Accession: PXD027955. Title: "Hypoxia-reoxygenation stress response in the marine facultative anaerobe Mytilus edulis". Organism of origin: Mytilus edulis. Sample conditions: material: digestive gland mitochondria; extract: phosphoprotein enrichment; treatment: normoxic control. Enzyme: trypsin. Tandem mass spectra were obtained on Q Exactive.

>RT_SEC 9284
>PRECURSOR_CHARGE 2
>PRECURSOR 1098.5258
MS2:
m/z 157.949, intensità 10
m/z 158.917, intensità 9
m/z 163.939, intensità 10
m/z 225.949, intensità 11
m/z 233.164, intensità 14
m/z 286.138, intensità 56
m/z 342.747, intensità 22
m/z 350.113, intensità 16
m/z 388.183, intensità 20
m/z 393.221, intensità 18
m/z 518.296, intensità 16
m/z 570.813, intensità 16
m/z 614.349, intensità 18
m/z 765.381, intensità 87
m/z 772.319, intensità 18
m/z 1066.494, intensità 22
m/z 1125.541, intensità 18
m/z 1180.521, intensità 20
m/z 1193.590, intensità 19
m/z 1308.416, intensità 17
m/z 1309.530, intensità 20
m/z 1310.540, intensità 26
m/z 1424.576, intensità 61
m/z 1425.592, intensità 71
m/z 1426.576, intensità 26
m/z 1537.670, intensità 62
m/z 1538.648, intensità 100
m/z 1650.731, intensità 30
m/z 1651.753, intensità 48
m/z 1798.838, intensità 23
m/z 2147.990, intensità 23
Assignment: GDLLFLLDENDADWWFAR (90%)
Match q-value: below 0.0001; Protein match: Tyrosine-protein kinase (MEDL_6393, A0A8S3Q462); Measured neutral mass: 2195.037 Da; Order not shown by the fragments: G1-L3, L4-F5, D8-E9, D11-D13, F16-R18
Peak assignments: {"y3": 393.221, "y5": 765.381, "y8": 1066.494, "y9": 1180.521, "y11": 1424.576, "y12": 1537.670, "y13": 1650.731, "b3": 286.138}